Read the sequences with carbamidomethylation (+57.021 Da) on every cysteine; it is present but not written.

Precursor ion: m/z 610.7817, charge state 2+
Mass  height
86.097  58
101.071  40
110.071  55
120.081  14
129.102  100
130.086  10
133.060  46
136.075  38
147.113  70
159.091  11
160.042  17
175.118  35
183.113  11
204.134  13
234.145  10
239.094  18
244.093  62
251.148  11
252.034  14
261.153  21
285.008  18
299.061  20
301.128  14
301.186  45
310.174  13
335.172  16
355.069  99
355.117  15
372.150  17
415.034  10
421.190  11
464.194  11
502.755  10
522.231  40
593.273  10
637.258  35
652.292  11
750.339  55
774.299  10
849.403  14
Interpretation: DQQVIDTCNK
Conf.: almost certain, 99%
Chemical formula: C48H81N15O20S | Bond coverage: 8 of 9 | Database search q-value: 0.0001
Explained peaks:
* 86.10 = L/I immonium
* 101.07 = Q immonium
* 129.10 = y1-H2O
* 130.09 = y1-NH3
* 147.11 = y1
* 244.09 = b2
* 261.15 = y2
* 372.15 = b3
* 421.19 = y3
* 522.23 = y4
* 637.26 = y5
* 750.34 = y6
* 849.40 = y7

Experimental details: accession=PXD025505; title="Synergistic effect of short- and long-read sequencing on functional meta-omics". Sample conditions: organism: human gut metagenome; material: feces; clinical group: healthy; extract: protein fraction from sequential DNA/RNA/protein extraction, in-gel tryptic digest. Proteolytic enzyme: trypsin. The mass spectrometer was Q Exactive HF.